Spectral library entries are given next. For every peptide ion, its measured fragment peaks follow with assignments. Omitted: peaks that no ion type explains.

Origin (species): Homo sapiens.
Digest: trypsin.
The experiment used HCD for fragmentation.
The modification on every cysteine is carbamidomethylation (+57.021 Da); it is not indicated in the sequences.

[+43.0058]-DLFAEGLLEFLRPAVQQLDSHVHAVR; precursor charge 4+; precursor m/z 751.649
120.081	100	imm(F)
175.119	34	y1
187.072	17	internal EG
258.108	27	internal AEG
272.124	96	b2
403.226	17	y7 2+
419.193	51	b3
482.285	31	y4
581.358	17	y5
718.412	37	y6
739.077	18	y19 3+
795.780	29	y21 3+
805.446	27	y7
838.786	19	y22 3+
839.125	32	y22 3+ iso1
862.473	28	y23 3+
913.521	16	y16 2+
920.471	40	y8
987.044	27	y17 2+
1033.556	18	y9
1051.570	26	y18 2+
1052.070	55	y18 2+ iso1
1108.107	34	y19 2+
How sure: secure, 99%